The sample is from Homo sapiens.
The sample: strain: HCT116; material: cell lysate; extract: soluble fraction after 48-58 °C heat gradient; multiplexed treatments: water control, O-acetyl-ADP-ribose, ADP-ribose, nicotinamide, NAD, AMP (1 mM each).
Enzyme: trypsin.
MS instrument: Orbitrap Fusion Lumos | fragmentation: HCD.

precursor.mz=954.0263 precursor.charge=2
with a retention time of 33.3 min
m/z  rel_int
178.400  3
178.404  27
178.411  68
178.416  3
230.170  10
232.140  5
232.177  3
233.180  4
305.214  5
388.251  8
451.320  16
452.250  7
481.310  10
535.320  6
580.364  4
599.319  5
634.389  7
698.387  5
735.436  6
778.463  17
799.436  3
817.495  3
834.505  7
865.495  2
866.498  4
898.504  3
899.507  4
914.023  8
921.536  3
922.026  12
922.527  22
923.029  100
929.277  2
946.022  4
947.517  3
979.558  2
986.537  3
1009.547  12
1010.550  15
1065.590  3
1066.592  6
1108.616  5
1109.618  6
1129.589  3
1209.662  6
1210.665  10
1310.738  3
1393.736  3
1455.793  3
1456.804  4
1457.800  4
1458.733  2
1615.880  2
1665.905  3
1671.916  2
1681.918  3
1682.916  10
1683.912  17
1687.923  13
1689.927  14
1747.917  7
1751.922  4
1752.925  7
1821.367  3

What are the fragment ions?
922.527 (precursor-64(2+) isotope); 778.463 (y4); 451.320 (y1); 1010.550 (y7 isotope); 922.026 (precursor-64(2+)); 1009.547 (y7); 452.250 (b1); 634.389 (b3-64); 834.505 (b5-64); 735.436 (b4-64); 1209.662 (y9); 535.320 (b2-64); 599.319 (b2); 698.387 (b3); 305.214 (cleaved tag); 1108.616 (y8); 580.364 (y2); 1457.800 (y11 2nd isotope); 1456.804 (y11 isotope); 898.504 (b5); 921.536 (b6-64); 799.436 (b4); 1065.590 (b8-64); 1129.589 (b8); 1455.793 (y11); 865.495 (y5)

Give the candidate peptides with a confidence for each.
{"(tmtpro)-M(ox)FVTVSGSPTEK(tmtpro)": "almost certain"}

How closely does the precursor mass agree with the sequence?
Calc. m/z 954.0256, error +0.7 ppm.

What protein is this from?
LRP chaperone MESD (MESD, Q14696), residues 116 to 127.

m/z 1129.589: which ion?
The signal at m/z 1129.589 corresponds to b8, namely the first 8 residues (MFVTVSGS), charge 1+.

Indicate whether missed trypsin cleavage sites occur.
Zero.